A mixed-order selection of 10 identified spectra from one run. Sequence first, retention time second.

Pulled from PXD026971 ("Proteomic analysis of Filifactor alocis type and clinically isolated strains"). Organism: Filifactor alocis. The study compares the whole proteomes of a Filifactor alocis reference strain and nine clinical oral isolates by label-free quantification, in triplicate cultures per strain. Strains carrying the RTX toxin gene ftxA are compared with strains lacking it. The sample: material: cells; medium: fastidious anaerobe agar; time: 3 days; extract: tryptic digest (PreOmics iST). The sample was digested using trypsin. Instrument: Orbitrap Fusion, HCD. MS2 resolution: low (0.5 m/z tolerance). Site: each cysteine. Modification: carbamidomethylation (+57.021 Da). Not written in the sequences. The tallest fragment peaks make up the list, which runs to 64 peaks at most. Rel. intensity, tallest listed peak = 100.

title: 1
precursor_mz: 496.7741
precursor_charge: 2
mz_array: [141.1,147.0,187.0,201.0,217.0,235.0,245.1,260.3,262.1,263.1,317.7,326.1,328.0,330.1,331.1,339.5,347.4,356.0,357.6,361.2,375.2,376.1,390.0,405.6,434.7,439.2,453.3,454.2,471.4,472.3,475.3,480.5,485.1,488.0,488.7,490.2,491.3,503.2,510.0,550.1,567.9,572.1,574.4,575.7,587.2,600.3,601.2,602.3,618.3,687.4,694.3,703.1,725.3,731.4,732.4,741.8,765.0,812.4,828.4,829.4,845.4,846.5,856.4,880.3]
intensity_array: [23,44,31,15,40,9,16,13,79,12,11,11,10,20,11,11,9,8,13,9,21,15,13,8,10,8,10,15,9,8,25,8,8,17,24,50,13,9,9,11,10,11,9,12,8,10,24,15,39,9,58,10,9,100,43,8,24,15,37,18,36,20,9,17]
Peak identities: 147.0 [y1] | 260.3 [y2] | 361.2 [y3] | 490.2 [y4] | 618.3 [y5] | 731.4 [y6] | 845.4 [y7] | 262.1 [b2] | 375.2 [b3] | 503.2 [b4] | 600.3 [y5-18] | 245.1 [b2-17] | 485.1 [b4-18] | 828.4 [b7-18 or y7-17] | 488.0 [precursor-18(2+)] | 491.3 [y4 iso1] | 732.4 [y6 iso1]
Interpretation: FNIQETIK
How sure: almost certain, 99%
tR = 53.9 min

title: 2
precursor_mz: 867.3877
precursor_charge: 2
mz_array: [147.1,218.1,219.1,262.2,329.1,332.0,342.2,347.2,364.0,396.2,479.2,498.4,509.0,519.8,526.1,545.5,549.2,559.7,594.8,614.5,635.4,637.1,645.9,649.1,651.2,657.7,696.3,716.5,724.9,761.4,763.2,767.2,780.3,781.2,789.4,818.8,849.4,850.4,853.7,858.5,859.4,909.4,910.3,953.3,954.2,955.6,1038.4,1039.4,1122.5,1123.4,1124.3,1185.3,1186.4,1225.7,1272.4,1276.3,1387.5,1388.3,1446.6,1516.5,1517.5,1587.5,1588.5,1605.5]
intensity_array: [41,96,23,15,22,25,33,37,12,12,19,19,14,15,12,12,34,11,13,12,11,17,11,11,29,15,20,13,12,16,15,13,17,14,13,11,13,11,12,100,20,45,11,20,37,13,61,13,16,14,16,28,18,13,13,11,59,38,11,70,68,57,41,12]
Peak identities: 147.1 [y1] | 218.1 [y2] | 549.2 [y5] | 696.3 [y6] | 954.2 [y8] | 1446.6 [y12] | 789.4 [y13(2+)] | 651.2 [b5] | 780.3 [b6] | 909.4 [b7] | 1038.4 [b8] | 519.8 [b8(2+)] | 1185.3 [b9] | 1272.4 [b10] | 1387.5 [b11] | 1516.5 [b12] | 1587.5 [b13] | 329.1 [y3-18] | 763.2 [b6-17] | 347.2 [y3 or a3] | 858.5 [precursor-18(2+)] | 910.3 [b7 iso1] | 1039.4 [b8 iso1] | 1186.4 [b9 iso1] | 1517.5 [b12 iso1] | 1588.5 [b13 iso1]
Interpretation: RMSYLEEEFSDEAK
How sure: almost certain, 99%
tR = 58.3 min

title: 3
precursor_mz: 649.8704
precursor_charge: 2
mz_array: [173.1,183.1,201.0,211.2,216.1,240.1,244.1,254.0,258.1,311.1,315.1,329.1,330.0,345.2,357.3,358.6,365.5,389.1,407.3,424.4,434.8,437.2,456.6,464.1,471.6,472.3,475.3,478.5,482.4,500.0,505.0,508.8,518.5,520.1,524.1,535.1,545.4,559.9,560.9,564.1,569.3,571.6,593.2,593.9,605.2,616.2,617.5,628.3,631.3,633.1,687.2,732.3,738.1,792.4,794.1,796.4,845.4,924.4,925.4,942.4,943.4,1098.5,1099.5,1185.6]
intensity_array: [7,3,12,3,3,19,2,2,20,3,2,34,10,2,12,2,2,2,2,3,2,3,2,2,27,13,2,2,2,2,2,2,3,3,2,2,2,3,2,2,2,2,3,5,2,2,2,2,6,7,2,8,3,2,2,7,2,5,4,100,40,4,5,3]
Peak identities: 389.1 [y3] | 633.1 [y5] | 732.3 [y6] | 942.4 [y8] | 471.6 [y8(2+)] | 1098.5 [y10] | 1185.6 [y11] | 593.2 [y11(2+)] | 201.0 [b2] | 357.3 [b4] | 924.4 [y8-18] | 183.1 [b2-18] | 240.1 [b3-18] | 437.2 [b5-17] | 173.1 [a2] | 329.1 [a4] | 258.1 [b3 or y2-17] | 943.4 [y8 iso1]
Interpretation: ISGVPIVDENKK
How sure: almost certain, 99%
tR = 41.8 min

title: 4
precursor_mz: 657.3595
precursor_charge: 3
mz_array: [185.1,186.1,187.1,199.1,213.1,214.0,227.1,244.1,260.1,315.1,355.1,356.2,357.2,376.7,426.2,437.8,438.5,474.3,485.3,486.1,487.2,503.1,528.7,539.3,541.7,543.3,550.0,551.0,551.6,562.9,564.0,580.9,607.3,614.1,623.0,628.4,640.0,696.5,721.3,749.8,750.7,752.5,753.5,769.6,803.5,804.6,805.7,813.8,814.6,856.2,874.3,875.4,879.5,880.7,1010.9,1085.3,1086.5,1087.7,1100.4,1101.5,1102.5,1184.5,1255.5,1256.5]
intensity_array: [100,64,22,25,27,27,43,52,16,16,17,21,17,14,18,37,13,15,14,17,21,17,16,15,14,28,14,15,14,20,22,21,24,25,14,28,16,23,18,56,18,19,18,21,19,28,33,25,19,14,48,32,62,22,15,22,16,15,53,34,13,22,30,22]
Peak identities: 244.1 [y2] | 614.1 [y5] | 856.2 [y7] | 1085.3 [y9] | 543.3 [y9(2+)] | 1184.5 [y10] | 1255.5 [y11] | 628.4 [y11(2+)] | 721.3 [y13(2+)] | 749.8 [y14(2+)] | 813.8 [y15(2+)] | 879.5 [y16(2+)] | 213.1 [b2] | 227.1 [y2-17] | 356.2 [y3-17] | 185.1 [a2] | 1256.5 [y11 iso1]
Interpretation: LVMQGSVAVNDEIIKEPK
How sure: almost certain, 99%
tR = 62.6 min

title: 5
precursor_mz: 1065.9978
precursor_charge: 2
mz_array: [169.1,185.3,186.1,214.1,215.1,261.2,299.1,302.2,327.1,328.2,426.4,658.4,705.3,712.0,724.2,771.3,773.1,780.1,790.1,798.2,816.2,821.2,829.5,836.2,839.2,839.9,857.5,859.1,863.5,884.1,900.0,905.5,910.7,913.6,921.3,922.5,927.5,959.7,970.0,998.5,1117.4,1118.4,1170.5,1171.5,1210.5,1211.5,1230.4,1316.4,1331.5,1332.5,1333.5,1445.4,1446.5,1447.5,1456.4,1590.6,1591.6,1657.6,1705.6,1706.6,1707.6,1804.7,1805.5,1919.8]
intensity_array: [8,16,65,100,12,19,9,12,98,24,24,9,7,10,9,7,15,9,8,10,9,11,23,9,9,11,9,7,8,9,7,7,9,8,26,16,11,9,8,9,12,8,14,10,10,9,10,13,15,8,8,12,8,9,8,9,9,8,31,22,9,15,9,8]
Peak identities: 261.2 [y2] | 790.1 [y7] | 1117.4 [y10] | 1230.4 [y11] | 1331.5 [y12] | 724.2 [y13(2+)] | 1590.6 [y15] | 1705.6 [y16] | 1804.7 [y17] | 959.7 [y18(2+)] | 214.1 [b2] | 327.1 [b3] | 1170.5 [b11] | 1210.5 [b12-17] | 186.1 [a2] | 299.1 [a3] | 1118.4 [y10 iso1] | 1171.5 [b11 iso1] | 1211.5 [b12-17 iso1] | 1332.5 [y12 iso1] | 1591.6 [y15 iso1] | 1706.6 [y16 iso1] | 1805.5 [y17 iso1]
Interpretation: NVLVDGSDTLRGNNNGDELE
How sure: almost certain, 99%
tR = 66.7 min

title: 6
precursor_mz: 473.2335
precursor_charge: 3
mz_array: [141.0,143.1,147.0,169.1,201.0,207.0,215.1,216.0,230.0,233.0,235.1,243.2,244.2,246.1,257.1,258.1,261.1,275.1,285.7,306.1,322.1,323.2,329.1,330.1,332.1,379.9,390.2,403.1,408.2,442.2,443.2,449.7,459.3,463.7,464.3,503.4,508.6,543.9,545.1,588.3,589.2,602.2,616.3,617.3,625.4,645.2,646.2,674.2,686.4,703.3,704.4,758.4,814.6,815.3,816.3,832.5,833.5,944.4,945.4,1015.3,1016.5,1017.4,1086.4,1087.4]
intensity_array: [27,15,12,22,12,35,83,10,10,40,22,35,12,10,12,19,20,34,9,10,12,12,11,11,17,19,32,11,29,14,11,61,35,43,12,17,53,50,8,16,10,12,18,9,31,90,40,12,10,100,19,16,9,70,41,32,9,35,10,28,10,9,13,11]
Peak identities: 322.1 [y2] | 459.3 [y3] | 588.3 [y4] | 645.2 [y5] | 758.4 [y6] | 379.9 [y6(2+)] | 815.3 [y7] | 408.2 [y7(2+)] | 944.4 [y8] | 1015.3 [y9] | 508.6 [y9(2+)] | 1086.4 [y10] | 543.9 [y10(2+)] | 625.4 [y11(2+)] | 674.2 [y12(2+)] | 449.7 [y12(3+)] | 169.1 [b2] | 332.1 [b3] | 403.1 [b4] | 442.2 [y3-17] | 141.0 [a2] | 646.2 [y5 iso1] | 816.3 [y7 iso1] | 945.4 [y8 iso1] | 1016.5 [y9 iso1] | 1087.4 [y10 iso1]
Interpretation: APYAAEGLGEHFR
How sure: almost certain, 99%
tR = 48.7 min

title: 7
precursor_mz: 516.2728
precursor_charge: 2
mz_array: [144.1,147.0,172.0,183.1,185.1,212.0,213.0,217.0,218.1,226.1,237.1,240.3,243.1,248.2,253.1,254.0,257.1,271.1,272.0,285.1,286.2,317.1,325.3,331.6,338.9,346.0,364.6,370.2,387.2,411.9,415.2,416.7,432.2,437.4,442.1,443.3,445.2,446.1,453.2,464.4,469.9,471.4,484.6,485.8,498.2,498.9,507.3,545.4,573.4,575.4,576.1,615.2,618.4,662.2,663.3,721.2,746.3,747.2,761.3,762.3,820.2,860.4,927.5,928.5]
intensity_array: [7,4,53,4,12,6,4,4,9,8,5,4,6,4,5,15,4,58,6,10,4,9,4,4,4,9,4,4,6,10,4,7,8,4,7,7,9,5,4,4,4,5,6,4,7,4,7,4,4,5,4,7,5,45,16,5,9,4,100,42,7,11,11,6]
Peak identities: 147.0 [y1] | 218.1 [y2] | 317.1 [y3] | 662.2 [y6] | 331.6 [y6(2+)] | 761.3 [y7] | 860.4 [y8] | 172.0 [b2] | 271.1 [b3] | 370.2 [b4] | 253.1 [b3-18] | 254.0 [b3-17] | 144.1 [a2] | 243.1 [a3] | 663.3 [y6 iso1] | 762.3 [y7 iso1]
Interpretation: NGVVSEEVAK
How sure: almost certain, 99%
tR = 30.4 min

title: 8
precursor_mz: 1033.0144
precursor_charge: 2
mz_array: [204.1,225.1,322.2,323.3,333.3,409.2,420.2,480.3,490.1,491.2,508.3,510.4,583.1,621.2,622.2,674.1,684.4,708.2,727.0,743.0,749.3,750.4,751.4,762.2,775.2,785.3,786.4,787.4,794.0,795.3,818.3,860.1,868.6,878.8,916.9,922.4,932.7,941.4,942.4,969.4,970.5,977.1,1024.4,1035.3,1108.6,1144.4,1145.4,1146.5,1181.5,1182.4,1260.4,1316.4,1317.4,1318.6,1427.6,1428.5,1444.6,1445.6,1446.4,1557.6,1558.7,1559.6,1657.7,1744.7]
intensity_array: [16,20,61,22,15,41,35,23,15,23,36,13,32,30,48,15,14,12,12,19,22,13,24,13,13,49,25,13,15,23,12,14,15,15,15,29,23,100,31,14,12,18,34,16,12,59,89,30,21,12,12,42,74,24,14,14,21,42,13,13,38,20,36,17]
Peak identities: 204.1 [y2] | 333.3 [y3] | 420.2 [y4] | 583.1 [y5] | 684.4 [y6] | 785.3 [y7] | 1144.4 [y10] | 1316.4 [y12] | 1444.6 [y13] | 1557.6 [y14] | 941.4 [y17(2+)] | 322.2 [b3] | 409.2 [b4] | 508.3 [b5] | 621.2 [b6] | 749.3 [b7] | 1181.5 [b11] | 1427.6 [y13-17] | 490.1 [b5-18] | 480.3 [a5] | 1024.4 [precursor-18(2+)] | 750.4 [b7 iso1] | 786.4 [y7 iso1] | 1182.4 [b11 iso1] | 1428.5 [y13-17 iso1]
Interpretation: IAHSVLQGDPYVTTYSEGK
How sure: almost certain, 99%
tR = 56.4 min

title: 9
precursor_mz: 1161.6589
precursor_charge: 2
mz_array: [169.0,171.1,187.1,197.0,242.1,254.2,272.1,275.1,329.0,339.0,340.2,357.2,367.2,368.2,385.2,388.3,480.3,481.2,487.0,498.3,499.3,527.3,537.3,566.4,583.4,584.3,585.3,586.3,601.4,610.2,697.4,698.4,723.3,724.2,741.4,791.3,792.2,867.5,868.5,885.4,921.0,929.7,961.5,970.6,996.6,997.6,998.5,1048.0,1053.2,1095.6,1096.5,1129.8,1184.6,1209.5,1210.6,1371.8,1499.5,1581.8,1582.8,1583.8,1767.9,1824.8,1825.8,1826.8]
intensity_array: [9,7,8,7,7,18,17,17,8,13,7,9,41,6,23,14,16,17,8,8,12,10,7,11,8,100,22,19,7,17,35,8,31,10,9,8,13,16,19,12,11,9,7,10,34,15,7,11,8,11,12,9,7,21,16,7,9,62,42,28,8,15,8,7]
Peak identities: 275.1 [y2] | 388.3 [y3] | 584.3 [y5] | 697.4 [y6] | 867.5 [y8] | 996.6 [y9] | 1581.8 [y14] | 791.3 [y14(2+)] | 1767.9 [y16] | 1824.8 [y17] | 171.1 [b2] | 272.1 [b3] | 385.2 [b4] | 498.3 [b5] | 741.4 [b8] | 254.2 [b3-18] | 367.2 [b4-18] | 480.3 [b5-18] | 481.2 [b5-17] | 537.3 [b6-18] | 723.3 [b8-18] | 1096.5 [b11-17] | 357.2 [a4] | 527.3 [a6] | 1095.6 [y10 or b11-18] | 1209.5 [b12-18 or y11] | 585.3 [y5 iso1] | 698.4 [y6 iso1] | 724.2 [b8-18 iso1] | 997.6 [y9 iso1] | 1582.8 [y14 iso1] | 1825.8 [y17 iso1]
Interpretation: GLTILGGEPFQNVEGLLPVLQK
How sure: almost certain, 99%
tR = 106.5 min

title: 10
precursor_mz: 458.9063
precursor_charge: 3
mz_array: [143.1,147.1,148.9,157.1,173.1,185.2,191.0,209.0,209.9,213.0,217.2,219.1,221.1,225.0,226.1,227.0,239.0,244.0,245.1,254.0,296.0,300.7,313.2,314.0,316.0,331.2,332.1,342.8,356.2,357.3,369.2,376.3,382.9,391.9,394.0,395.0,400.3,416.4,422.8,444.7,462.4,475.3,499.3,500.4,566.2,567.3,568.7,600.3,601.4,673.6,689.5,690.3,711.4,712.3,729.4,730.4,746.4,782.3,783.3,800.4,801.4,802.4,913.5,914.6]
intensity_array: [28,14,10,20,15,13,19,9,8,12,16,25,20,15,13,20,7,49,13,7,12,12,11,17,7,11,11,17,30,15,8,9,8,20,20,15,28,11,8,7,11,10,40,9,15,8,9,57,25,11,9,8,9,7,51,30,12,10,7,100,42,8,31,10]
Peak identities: 147.1 [y1] | 400.3 [y3] | 499.3 [y4] | 600.3 [y5] | 300.7 [y5(2+)] | 729.4 [y6] | 800.4 [y7] | 913.5 [y8] | 331.2 [b3] | 356.2 [y6-18(2+)] | 314.0 [b3-17] | 227.0 [b2-17 or y2-17] | 244.0 [b2 or y2] | 566.2 [b10(2+) or y10(2+)] | 500.4 [y4 iso1] | 601.4 [y5 iso1] | 730.4 [y6 iso1] | 801.4 [y7 iso1] | 914.6 [y8 iso1]
Interpretation: DQSMIAETVRPK
How sure: almost certain, 99%
tR = 44.2 min